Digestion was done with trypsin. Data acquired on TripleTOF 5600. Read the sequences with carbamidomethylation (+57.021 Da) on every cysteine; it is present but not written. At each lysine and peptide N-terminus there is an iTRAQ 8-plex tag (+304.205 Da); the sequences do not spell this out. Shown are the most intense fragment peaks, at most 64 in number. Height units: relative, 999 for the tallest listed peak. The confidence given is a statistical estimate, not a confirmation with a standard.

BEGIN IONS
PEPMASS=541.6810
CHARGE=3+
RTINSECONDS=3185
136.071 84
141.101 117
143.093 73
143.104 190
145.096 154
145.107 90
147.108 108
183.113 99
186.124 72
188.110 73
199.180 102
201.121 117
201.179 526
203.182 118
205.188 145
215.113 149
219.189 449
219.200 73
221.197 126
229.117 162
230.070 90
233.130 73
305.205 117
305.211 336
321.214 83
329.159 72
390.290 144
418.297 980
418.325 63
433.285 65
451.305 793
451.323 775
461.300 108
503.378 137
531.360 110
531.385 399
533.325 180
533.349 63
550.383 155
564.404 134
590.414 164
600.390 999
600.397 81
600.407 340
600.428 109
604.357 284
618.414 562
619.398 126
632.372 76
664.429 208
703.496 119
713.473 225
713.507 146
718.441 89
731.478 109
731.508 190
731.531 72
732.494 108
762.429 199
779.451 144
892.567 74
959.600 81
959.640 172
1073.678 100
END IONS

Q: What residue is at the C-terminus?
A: Lysine, symbol K.

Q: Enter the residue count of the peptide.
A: Residues: 9.

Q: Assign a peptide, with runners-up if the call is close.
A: LLSIIDNVK, probability 99%

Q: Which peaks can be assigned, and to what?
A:
b1+ 418.297
y1+ 451.323
b3+ 618.414
b2+ 531.385
b3-H2O+ 600.407
whole tag 305.211
b4-H2O+ 713.473
y3+ 664.429
y4-NH3+ 762.429
b4+ 731.508
a3+ 590.414
y2+ 550.383
y4+ 779.451
a2+ 503.378
b6+ 959.600
y2-NH3+ 533.349

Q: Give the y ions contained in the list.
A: y1, y2, y3 and y4.